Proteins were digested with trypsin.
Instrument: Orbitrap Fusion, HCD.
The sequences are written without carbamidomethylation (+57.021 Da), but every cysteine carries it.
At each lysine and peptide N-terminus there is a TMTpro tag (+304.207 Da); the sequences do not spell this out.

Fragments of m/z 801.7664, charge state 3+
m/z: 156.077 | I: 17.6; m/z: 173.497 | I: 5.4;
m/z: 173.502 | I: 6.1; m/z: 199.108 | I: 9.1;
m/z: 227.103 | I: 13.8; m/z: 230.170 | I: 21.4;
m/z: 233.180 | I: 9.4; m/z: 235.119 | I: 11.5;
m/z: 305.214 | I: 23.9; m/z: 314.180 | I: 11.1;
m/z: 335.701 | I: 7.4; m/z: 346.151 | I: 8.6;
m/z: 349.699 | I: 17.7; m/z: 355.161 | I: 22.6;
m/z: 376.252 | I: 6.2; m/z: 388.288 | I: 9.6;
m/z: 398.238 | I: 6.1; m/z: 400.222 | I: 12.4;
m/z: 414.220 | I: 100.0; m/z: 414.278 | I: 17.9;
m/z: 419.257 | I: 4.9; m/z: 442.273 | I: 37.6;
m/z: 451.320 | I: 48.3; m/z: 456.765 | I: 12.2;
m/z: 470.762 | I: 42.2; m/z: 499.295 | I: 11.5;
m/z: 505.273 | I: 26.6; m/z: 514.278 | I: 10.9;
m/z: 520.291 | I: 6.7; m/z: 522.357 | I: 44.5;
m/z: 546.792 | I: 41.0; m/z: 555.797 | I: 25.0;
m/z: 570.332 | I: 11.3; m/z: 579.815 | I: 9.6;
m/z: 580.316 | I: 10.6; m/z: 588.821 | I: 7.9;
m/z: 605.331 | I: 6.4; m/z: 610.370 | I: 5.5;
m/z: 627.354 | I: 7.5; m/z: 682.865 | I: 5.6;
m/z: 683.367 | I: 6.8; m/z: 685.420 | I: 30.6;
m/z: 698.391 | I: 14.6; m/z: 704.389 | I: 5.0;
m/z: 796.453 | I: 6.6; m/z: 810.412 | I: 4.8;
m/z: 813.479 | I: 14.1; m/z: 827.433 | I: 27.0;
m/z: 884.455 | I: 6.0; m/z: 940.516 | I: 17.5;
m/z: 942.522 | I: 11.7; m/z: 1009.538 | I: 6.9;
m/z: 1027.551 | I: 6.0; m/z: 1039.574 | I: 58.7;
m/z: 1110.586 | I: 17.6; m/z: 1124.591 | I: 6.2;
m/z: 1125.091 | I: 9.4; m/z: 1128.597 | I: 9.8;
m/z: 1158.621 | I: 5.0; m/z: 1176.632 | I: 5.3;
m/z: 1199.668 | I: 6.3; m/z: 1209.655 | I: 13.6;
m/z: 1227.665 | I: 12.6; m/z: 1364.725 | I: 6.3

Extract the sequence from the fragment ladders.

For precursor m/z 801.7664 and charge 3+: neutral mass 2402.277 Da.

y ions read from the C-terminal end; the starting point is water plus a proton (19.018):
y1 451.320: +432.302 = K(+304.21)
y2 522.357: +71.037 = A
y3 685.420: +163.063 = Y
y4 813.479: +128.059 = Q
y5 942.522: +129.043 = E
y6 1039.574: +97.052 = P
y7 1176.632: +137.058 = H
Last y ion to MH+: 1226.65 = a gap of unknown composition

For the b series, read from the N-terminus and start from a proton (1.007):
b1 442.273: +441.266 = H with the terminal +304.21
b2 499.295: +57.022 = G
b3 570.332: +71.037 = A
b4 627.354: +57.022 = G
b5 698.391: +71.037 = A
b6 827.433: +129.042 = E
b7 940.516: +113.083 = L/I
b8 1027.551: +87.035 = S
b9 1128.597: +101.046 = T
b10 1227.665: +99.068 = V
b11 1364.725: +137.060 = H

Matched peptide: HGAGAEISTVHPEQYAK. Calculated mass: 2402.284 Da. The masses do not tell L from I, so that choice is not read from the ladders.

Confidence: high
Assigned peaks: internal PE-CO = 199.11 | internal PE = 227.10 | internal HP = 235.12 | whole tag = 305.21 | b4²⁺ = 314.18 | b5²⁺ = 349.70 | internal PEQ = 355.16 | b6²⁺ = 414.22 | a1 = 414.28 | b1 = 442.27 | y1 = 451.32 | b7²⁺ = 470.76 | b2 = 499.30 | b8-H2O²⁺ = 505.27 | b8²⁺ = 514.28 | y6²⁺ = 520.29 | y2 = 522.36 | b9-H2O²⁺ = 555.80 | b3 = 570.33 | y7-H2O²⁺ = 579.82 | y7-H2O²⁺ 13C = 580.32 | y7²⁺ = 588.82 | b10-H2O²⁺ = 605.33 | b4 = 627.35 | b11²⁺ = 682.87 | b11²⁺ 13C = 683.37 | y3 = 685.42 | b5 = 698.39 | y4-NH3 = 796.45 | y4 = 813.48 | b6 = 827.43 | b7 = 940.52 | y5 = 942.52 | b8-H2O = 1009.54 | b8 = 1027.55 | y6 = 1039.57 | b9-H2O = 1110.59 | b9 = 1128.60 | y7-H2O = 1158.62 | y7 = 1176.63 | a10 = 1199.67 | b10-H2O = 1209.66 | b10 = 1227.67 | b11 = 1364.73